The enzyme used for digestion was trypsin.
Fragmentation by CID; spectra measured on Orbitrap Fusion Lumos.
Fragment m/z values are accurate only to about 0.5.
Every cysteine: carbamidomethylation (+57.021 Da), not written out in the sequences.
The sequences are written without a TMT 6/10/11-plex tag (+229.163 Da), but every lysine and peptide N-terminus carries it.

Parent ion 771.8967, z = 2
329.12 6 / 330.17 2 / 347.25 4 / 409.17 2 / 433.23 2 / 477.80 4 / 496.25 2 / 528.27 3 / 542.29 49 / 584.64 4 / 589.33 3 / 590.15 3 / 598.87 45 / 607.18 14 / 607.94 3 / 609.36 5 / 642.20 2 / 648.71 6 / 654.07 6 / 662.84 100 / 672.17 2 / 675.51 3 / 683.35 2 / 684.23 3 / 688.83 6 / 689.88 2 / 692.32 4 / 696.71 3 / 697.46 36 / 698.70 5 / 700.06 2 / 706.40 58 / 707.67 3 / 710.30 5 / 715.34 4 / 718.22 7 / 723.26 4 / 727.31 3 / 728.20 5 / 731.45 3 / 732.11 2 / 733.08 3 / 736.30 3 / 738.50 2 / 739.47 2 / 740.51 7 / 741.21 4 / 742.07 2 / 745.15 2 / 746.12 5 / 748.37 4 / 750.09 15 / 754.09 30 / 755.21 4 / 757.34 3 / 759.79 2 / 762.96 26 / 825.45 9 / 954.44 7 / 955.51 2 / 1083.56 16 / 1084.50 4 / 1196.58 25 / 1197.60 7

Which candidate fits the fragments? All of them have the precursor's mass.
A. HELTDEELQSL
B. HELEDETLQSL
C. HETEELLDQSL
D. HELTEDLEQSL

Selected: A, HELTDEELQSL. Matched b and y fragment ions: 15 for A, 11 for B, 7 for C and 11 for D.

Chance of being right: 99%
Fragment assignments:
347.25,y3+
589.33,y5+
496.25,b2+
609.36,b3+
710.30,b4+
825.45,b5+
954.44,b6+
1083.56,b7+
542.29,b7++
1196.58,b8+
598.87,b8++
662.84,b9++
706.40,b10++
329.12,y3-H2O+
692.32,b4-H2O+
697.46,b10-H2O++
762.96,precursor-H2O++
955.51,b6+ isotope
1084.50,b7+ isotope
1197.60,b8+ isotope